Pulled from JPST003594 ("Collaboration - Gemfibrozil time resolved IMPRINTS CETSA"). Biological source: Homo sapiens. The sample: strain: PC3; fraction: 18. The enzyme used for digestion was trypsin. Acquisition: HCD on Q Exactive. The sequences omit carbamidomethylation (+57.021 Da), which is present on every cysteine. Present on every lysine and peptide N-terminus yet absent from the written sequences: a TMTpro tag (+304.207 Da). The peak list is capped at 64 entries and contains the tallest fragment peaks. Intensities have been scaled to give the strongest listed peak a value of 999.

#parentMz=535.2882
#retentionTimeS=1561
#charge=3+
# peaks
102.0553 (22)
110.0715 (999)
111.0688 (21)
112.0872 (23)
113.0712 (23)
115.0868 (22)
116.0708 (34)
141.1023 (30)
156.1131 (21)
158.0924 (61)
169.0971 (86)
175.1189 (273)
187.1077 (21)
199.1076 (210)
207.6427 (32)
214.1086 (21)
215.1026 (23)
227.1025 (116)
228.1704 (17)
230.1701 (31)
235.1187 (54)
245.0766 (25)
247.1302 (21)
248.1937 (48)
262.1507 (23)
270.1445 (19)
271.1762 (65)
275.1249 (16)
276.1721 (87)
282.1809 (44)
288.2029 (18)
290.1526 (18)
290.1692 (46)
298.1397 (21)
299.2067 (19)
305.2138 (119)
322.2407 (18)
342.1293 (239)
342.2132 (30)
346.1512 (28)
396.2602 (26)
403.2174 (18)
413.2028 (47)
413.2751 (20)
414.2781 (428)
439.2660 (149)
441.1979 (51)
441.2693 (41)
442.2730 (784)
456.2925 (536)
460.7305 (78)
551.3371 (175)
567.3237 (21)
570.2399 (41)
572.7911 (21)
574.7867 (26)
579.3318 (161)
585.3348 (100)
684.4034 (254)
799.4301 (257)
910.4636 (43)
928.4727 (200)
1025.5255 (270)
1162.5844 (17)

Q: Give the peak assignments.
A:
- 175.1189: y1
- 288.2029: y2
- 456.2925: y4
- 585.3348: y5
- 684.4034: y6
- 799.4301: y7
- 928.4727: y8
- 1025.5255: y9
- 1162.5844: y10
- 442.2730: b1
- 579.3318: b2
- 290.1692: b2(2+)
- 403.2174: b4(2+)
- 460.7305: b5(2+)
- 574.7867: b7(2+)
- 158.0924: y1-NH3
- 271.1762: y2-NH3
- 342.2132: y3-NH3
- 439.2660: y4-NH3
- 567.3237: y5-H2O
- 910.4636: y8-H2O
- 572.7911: y10-H2O(2+)
- 414.2781: a1
- 551.3371: a2
- 141.1023: PA-CO internal
- 169.0971: PA internal
- 187.1077: DV-CO internal
- 199.1076: PE-CO internal
- 215.1026: DV internal
- 227.1025: PE internal
- 235.1187: HP internal
- 245.0766: ED internal
- 282.1809: PAL internal
- 298.1397: EPA internal
- 342.1293: PED internal
- 441.1979: PEDV internal
- 570.2399: PEDVE internal
- 102.0553: E immonium
- 110.0715: H immonium
- 112.0872: R-NH3 immonium
- 305.2138: tag ion

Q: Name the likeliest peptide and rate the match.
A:
1. HHPEDVEPALR [0.99]